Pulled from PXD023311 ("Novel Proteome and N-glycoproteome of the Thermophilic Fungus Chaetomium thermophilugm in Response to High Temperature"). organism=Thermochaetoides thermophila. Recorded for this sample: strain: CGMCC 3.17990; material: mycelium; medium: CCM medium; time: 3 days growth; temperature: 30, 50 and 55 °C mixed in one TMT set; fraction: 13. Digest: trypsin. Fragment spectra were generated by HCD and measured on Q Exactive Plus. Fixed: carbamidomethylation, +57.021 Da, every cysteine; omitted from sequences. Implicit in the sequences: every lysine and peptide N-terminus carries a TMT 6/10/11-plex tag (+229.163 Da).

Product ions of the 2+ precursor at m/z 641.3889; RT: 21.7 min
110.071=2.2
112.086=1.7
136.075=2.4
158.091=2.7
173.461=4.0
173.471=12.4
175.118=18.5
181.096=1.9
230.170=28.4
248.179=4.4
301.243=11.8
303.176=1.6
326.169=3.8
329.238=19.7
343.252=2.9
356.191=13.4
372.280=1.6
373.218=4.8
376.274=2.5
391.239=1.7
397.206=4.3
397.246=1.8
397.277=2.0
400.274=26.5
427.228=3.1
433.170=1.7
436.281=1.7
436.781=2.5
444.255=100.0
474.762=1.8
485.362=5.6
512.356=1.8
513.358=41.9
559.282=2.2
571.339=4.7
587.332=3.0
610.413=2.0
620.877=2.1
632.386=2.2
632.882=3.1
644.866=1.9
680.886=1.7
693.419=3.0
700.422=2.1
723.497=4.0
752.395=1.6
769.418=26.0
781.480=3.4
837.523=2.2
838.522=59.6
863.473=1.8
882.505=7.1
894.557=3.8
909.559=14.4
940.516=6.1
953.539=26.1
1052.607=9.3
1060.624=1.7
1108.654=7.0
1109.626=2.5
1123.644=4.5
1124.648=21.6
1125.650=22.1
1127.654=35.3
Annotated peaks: y1 = 175.118, y3 = 373.218, y4 = 444.255, y5 = 559.282, y7 = 769.418, y8 = 882.505, y9 = 953.539, b1 = 329.238, b2 = 400.274, b3 = 513.358, b4 = 610.413, b5 = 723.497, b6 = 838.522, b7 = 909.559, y1-NH3 = 158.091, y3-NH3 = 356.191, y4-NH3 = 427.228, y7-NH3 = 752.395, a1 = 301.243, a2 = 372.280, a3 = 485.362, prec-H2O++ = 632.386, prec-NH3++ = 632.882, internal PID = 326.169, internal PIDA = 397.206, R-NH3 immonium = 112.086, intact tag = 230.170
Matches:
- VALPIDAPTR - firm, 99%
Molecular formula: C55[13C]4H101N14[15N]O16; Precursor error: -1.8 ppm; Intensity explained: 70%; Bonds covered: 8 of 9; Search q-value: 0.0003; Protein's organism: Chaetomium thermophilum; Residues the ladder does not order: P8-T9
Likely also present: LGGNPILVDR/2 at m/z 641.89, with b4 = 571.339, b6 = 781.480, b7 = 894.557, y9 = 940.516, b9 = 1108.654